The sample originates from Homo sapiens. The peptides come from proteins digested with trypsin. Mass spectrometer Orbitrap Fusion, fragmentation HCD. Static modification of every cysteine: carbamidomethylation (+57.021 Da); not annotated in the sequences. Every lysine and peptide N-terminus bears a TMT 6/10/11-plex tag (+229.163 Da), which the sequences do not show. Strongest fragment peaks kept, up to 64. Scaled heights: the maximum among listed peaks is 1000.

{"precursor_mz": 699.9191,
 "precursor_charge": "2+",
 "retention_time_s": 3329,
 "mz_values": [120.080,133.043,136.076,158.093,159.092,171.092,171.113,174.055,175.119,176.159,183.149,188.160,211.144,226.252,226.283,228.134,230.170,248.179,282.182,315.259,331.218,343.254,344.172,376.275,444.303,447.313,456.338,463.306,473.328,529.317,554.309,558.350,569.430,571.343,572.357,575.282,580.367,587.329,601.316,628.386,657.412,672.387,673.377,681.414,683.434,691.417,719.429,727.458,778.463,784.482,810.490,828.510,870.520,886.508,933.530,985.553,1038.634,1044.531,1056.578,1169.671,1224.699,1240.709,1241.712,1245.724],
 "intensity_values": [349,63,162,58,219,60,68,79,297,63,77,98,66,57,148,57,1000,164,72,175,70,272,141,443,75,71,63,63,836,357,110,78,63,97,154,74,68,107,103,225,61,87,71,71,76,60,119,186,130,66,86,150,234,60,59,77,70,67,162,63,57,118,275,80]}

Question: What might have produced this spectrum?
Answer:
* LADVVTPLWR | high

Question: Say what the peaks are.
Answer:
230.170 whole tag
529.317 b3
175.119 y1
343.254 b1
870.520 y7
628.386 b4
159.092 immonium W
727.458 b5
315.259 a1
1056.578 y9
828.510 b6
344.172 y2-NH3
554.309 y4-NH3
571.343 y4
672.387 y5
810.490 b6-H2O
985.553 y8
1038.634 b8
691.417 prec-NH3++
158.093 y1-NH3
1224.699 b9